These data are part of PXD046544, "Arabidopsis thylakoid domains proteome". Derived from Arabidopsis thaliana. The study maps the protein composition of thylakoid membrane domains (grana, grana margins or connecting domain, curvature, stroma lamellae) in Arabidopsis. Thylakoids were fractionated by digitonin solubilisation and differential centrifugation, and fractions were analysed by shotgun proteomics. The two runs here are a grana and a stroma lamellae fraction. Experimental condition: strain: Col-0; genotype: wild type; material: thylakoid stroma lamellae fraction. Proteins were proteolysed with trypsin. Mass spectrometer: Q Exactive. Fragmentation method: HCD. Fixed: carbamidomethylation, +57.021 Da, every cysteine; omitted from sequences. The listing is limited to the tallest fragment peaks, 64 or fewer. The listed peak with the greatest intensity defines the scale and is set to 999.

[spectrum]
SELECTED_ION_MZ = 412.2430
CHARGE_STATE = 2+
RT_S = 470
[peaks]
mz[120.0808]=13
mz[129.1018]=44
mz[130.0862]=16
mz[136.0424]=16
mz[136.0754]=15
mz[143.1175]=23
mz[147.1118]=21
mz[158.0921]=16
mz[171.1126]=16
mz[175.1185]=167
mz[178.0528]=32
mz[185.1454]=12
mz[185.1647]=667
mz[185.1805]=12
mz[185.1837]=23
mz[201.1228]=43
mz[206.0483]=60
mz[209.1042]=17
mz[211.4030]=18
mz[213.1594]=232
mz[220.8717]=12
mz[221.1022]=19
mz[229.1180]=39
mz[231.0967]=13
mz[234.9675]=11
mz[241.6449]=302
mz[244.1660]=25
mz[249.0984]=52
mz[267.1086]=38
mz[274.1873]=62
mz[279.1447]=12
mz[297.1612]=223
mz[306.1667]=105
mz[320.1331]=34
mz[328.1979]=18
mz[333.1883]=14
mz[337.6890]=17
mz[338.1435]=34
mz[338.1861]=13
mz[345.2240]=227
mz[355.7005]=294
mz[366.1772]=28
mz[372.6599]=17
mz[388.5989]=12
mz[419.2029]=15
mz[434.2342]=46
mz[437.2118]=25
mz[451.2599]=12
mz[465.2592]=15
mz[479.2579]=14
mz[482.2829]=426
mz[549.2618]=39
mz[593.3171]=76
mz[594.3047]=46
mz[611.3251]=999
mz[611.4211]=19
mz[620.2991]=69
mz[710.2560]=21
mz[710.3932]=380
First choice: IVEHAVR - near certain, 99%
PTMs: none
Calculated monoisotopic mass: 822.4712 Da
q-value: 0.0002
Protein: Large ribosomal subunit protein uL13c (RPL13, Q9SYL9)
Protein's organism: Arabidopsis thaliana
Order taken from the database: none
Peaks accounted for: 175.1185 -> y1; 274.1873 -> y2; 345.2240 -> y3; 482.2829 -> y4; 241.6449 -> y4^2+; 611.3251 -> y5; 306.1667 -> y5^2+; 710.3932 -> y6; 355.7005 -> y6^2+; 213.1594 -> b2; 479.2579 -> b4; 158.0921 -> y1-17; 328.1979 -> y3-17; 465.2592 -> y4-17; 593.3171 -> y5-18; 594.3047 -> y5-17; 297.1612 -> y5-18^2+; 185.1647 -> a2; 143.1175 -> internal-AV-28; 171.1126 -> internal-AV; 201.1228 -> internal-VE-28; 209.1042 -> internal-HA; 229.1180 -> internal-VE; 249.0984 -> internal-EH-18; 267.1086 -> internal-EH; 320.1331 -> internal-EHA-18; 338.1435 -> internal-EHA; 366.1772 -> internal-VEH; 437.2118 -> internal-VEHA